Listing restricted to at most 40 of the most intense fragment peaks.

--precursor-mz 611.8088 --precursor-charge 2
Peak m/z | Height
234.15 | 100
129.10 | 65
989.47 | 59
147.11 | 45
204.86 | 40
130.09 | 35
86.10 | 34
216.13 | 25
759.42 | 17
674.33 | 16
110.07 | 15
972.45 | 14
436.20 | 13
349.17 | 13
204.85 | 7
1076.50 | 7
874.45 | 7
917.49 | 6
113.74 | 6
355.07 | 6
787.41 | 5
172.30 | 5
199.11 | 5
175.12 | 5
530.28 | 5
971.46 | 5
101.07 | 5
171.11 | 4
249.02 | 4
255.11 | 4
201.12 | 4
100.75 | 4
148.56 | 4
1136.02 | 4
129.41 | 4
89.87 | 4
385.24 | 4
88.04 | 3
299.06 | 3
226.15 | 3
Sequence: RLMEGSISN(deam)SK
Confidence: 99%
Modifications: deamidation on N9; Chemical formula: C49H87N15O19S; Precursor error: +0.6 ppm; Intensity explained: 76%; Cleavages seen: 6 of 10; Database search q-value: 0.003; Observed mass: 1221.603 Da; Order not fixed by the main ion series: R1-E4, G5-S6
Fragment annotation: {"86.10": "immonium L/I", "129.10": "y1-H2O", "130.09": "y1-NH3", "147.11": "y1", "201.12": "int(SI)", "216.13": "y2-H2O", "234.15": "y2", "349.17": "y3", "436.20": "y4", "530.28": "b4", "674.33": "b6", "759.42": "a7", "787.41": "b7", "874.45": "b8", "971.46": "b9-H2O", "972.45": "b9-NH3", "989.47": "b9", "1076.50": "b10"}

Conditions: Digestion: trypsin. Data were collected on Q Exactive.